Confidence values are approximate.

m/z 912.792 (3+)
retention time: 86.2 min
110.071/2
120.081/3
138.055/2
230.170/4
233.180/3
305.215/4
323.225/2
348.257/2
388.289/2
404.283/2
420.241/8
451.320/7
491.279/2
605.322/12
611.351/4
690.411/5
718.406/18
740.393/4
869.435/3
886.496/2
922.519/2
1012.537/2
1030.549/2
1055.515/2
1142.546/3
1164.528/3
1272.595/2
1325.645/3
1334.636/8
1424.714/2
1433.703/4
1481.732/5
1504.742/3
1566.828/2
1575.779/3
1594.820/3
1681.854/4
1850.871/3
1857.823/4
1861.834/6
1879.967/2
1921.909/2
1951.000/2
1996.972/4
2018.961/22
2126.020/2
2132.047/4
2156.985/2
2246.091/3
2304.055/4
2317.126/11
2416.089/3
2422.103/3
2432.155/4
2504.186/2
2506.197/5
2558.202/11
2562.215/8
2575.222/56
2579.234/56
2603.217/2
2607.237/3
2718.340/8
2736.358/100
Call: no reliable match
Measured neutral mass: 2735.354 Da

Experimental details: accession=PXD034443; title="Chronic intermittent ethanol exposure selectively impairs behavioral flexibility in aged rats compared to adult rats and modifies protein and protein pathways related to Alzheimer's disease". The sample derives from Rattus norvegicus. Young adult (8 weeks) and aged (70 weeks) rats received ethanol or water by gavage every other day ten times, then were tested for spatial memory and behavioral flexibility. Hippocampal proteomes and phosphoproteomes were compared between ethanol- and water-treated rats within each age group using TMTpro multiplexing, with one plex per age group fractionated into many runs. Conditions of this sample: material: hippocampus; time: aged (70 weeks old at start); tmt mix: ethanol gavage and water gavage rats; fraction: 1. Digestion of the proteins employed trypsin. Instrument of acquisition: Q Exactive HF.